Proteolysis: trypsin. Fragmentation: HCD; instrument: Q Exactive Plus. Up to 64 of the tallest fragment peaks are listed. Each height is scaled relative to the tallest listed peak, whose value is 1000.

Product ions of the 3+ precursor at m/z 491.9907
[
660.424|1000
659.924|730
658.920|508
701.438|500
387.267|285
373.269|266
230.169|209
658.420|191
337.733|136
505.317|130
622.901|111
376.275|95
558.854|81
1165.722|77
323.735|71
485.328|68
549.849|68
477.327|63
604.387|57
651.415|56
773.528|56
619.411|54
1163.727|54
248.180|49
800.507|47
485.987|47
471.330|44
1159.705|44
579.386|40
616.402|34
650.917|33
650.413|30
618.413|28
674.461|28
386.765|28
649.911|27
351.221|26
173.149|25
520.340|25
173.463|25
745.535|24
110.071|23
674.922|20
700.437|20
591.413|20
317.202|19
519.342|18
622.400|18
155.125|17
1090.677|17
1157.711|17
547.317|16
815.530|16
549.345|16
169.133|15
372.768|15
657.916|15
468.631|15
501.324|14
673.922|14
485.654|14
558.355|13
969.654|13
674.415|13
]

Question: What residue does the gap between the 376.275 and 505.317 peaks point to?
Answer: That is a gap of 129.042, so it matches glutamate (E) (residue mass 129.043).

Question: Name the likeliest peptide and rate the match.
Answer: (+229.16)-SK(+229.16)VPVEK(+229.16)
Confidence: very high

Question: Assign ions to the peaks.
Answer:
y1: 376.275
y2: 505.317
y3: 604.387
y4: 701.438
y4++: 351.221
y5: 800.507
y6++: 579.386
b1: 317.202
b2: 674.461
b2++: 337.733
b3: 773.528
b3++: 387.267
b5: 969.654
b5++: 485.328
b6++: 549.849
a3: 745.535
precursor-H2O+++: 485.987
whole tag: 230.169